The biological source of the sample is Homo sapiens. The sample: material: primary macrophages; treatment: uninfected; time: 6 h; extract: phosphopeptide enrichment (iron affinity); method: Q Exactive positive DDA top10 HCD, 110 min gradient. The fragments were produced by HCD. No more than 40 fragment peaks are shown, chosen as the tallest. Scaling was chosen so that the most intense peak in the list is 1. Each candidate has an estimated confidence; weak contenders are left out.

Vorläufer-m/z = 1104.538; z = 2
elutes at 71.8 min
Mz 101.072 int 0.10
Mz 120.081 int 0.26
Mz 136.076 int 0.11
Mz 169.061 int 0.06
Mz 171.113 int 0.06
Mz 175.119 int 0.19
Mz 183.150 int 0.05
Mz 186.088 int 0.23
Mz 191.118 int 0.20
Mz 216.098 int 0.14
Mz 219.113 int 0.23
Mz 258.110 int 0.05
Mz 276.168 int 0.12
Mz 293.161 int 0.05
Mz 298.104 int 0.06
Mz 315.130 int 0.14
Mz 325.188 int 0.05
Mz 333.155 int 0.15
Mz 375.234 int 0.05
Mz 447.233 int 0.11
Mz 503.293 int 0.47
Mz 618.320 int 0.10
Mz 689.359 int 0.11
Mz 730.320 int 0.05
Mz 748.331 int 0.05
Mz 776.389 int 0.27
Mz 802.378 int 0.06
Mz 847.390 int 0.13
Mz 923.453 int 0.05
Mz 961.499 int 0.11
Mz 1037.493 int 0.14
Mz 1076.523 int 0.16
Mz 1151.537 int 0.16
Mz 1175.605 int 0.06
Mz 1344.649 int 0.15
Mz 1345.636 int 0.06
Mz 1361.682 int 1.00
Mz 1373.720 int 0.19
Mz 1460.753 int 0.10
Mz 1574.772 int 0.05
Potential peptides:
  AFGQETNVPLNNFSADQVTR (99%)
Elemental formula: C95H146N28O33
Explained intensity: 81%
Backbone bonds with an ion: 14 of 19
Taxon: Homo sapiens
Neutral mass: 2207.061 Da
Order not fixed by the main ion series: A1-F2, G3-T6, P9-L10
Ions assigned: y1 175.12 | y2 276.17 | y3 375.23 | y4 503.29 | y5 618.32 | y6 689.36 | y7 776.39 | y8 923.45 | y9 1037.49 | y10 1151.54 | y12 1361.68 | y13 1460.75 | y14 1574.77 | b2 219.11 | b7 748.33 | b8 847.39 | y12-NH3 1344.65 | b7-H2O 730.32 | a2 191.12 | internal GQ 186.09 | internal TN 216.10 | internal QE 258.11 | internal GQE 315.13 | internal PLN 325.19 | internal FGQ 333.16 | imm Q 101.07 | imm F 120.08